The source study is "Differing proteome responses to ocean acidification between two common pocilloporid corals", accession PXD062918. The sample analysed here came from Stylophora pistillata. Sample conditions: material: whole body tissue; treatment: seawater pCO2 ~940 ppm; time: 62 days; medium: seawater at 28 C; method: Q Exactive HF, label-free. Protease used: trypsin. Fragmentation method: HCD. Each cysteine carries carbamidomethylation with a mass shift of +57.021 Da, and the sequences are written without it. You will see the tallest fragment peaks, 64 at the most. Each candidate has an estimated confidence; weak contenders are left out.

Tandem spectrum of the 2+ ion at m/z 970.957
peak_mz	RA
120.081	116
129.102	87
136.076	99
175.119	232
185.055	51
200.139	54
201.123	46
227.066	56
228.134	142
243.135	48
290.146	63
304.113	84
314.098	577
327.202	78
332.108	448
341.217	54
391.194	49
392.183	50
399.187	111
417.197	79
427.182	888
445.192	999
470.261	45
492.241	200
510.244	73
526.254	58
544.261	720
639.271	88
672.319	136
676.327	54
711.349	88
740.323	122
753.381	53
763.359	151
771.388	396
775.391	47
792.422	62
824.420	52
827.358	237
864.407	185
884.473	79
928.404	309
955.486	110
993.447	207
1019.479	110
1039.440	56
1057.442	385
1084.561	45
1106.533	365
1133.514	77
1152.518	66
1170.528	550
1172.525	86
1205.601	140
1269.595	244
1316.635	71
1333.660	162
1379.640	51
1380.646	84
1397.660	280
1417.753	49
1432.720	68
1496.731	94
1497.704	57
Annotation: 175.119 [y(1)]; 200.139 [int(VQ-CO)]; 201.123 [int(SL)]; 227.066 [b(2)-H2O]; 228.134 [int(VQ)]; 243.135 [int(LE)]; 290.146 [y(2)]; 304.113 [a(3)]; 314.098 [b(3)-H2O]; 327.202 [int(VQV)]; 332.108 [b(3)]; 341.217 [int(LVQ)]; 391.194 [y(3)]; 417.197 [a(4)]; 427.182 [b(4)-H2O]; 445.192 [b(4)]; 470.261 [int(QVLE)]; 492.241 [y(4)]; 526.254 [b(5)-H2O]; 544.261 [b(5)]; 639.271 [y(5)]; 672.319 [b(6)]; 676.327 [y(6)-CH4SO]; 740.323 [y(6)]; 753.381 [b(7)-H2O]; 763.359 [y(7)-CH4SO]; 771.388 [b(7)]; 827.358 [y(7)]; 864.407 [y(8)-CH4SO]; 884.473 [b(8)]; 928.404 [y(8)]; 993.447 [y(9)-CH4SO]; 1039.440 [y(9)-H2O]; 1057.442 [y(9)]; 1106.533 [y(10)-CH4SO]; 1152.518 [y(10)-H2O]; 1170.528 [y(10)]; 1205.601 [y(11)-CH4SO]; 1269.595 [y(11)]; 1333.660 [y(12)-CH4SO]; 1379.640 [y(12)-H2O]; 1380.646 [y(12)-H2O iso1]; 1397.660 [y(12)]; 1432.720 [y(13)-CH4SO]; 1496.731 [y(13)]
Proposed sequence: (ac)-SDSLVQVLETSTM(ox)TTDR
Estimated probability: 0.99
Next best: none close
Modifications: acetylation on the N-terminus and oxidation on M13
Share of listed intensity explained: 87%
Bond coverage: 14 of 16
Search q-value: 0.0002
Protein: RNA-binding motif, single-stranded-interacting protein 2 (RBMS2, A0A2B4SEN6)
Stretches of unproven order: S1-S3